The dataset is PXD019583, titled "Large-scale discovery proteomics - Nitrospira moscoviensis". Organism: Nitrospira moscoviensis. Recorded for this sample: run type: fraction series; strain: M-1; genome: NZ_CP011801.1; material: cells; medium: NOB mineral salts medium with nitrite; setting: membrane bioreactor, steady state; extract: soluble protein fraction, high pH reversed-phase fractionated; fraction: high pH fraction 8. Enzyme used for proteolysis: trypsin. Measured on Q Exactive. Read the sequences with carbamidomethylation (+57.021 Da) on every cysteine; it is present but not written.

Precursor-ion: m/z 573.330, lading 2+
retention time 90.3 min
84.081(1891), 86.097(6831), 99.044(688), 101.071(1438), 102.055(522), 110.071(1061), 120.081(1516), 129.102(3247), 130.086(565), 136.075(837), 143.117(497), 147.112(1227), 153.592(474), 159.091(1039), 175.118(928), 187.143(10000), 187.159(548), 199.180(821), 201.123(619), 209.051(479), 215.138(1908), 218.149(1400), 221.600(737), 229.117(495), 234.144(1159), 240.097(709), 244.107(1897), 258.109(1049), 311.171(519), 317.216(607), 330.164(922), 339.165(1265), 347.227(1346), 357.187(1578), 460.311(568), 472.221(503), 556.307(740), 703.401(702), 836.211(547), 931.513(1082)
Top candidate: TLDIGWLLSK [secure, 99%]
Elemental formula: C54H88N12O15 | Monoisotopic mass: 1144.6492 Da | Matched intensity: 66% | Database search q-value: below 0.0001 | From protein: Thiopurine S-methyltransferase (tpm, A0A0K2GB89) | Measured neutral mass: 1144.645 Da | Residues whose order the peaks leave open: T1-L2, I4-W6
Matched peaks: 187.143 a2; 86.097 imm(L/I); 129.102 y1-H2O; 215.138 b2; 244.107 GW internal; 84.081 imm(K-NH3); 357.187 IGW internal; 347.227 y3; 147.112 y1; 234.144 y2; 931.513 y8; 159.091 imm(W); 330.164 b3; 201.123 LS internal; 460.311 y4; 130.086 y1-NH3; 229.117 LD internal